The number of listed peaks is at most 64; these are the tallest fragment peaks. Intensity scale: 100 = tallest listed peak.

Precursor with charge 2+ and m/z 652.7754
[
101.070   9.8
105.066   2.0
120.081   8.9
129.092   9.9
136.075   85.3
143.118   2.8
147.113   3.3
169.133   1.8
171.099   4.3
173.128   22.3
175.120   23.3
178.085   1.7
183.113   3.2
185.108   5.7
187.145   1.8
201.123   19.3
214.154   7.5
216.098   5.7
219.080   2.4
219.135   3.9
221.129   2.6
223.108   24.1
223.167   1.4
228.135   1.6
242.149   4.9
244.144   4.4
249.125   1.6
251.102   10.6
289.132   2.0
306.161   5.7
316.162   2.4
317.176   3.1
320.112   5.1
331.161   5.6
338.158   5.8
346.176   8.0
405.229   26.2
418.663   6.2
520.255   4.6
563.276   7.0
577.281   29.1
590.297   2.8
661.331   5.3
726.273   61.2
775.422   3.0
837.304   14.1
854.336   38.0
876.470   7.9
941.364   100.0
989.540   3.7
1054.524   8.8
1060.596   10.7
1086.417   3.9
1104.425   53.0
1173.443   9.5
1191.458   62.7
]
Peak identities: 175.12 y1 +R; 306.16 y2 +M; 405.23 y3 +V; 520.26 y4 +D; 577.28 y5 +G; 726.27 y6 +C[+45.9877]; 854.34 y7 +Q; 941.36 y8 +S; 1104.43 y9 +Y; 1191.46 y10 +S; 201.12 b2 +IS; 289.13 y2-NH3; 837.30 y7-NH3; 418.66 y7-H2O(2+); 1086.42 y9-H2O; 1173.44 y10-H2O; 183.11 b2-H2O; 346.18 b3-H2O; 173.13 a2; 216.10 SQ internal; 223.11 SY-CO internal; 251.10 SY internal; 101.07 imm Q; 136.08 imm Y
Peptide call: ISYSQC[+45.9877]GDVMR
How sure: very strong
Elemental formula: C52H85N15O18S3 | Monoisotopic mass: 1303.5359 Da | Precursor mass error: +0.3 ppm | Explained intensity: 81% | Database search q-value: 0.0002 | Protein: Myosin light polypeptide 6 isoform X1 (MYL6, A0AAD8FT23) | Order not fixed by the main ion series: none

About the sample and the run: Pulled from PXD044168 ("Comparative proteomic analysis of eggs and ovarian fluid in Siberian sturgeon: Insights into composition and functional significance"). Organism(s): Acipenser baerii. Proteins were digested with trypsin. The data come from Orbitrap Exploris 480.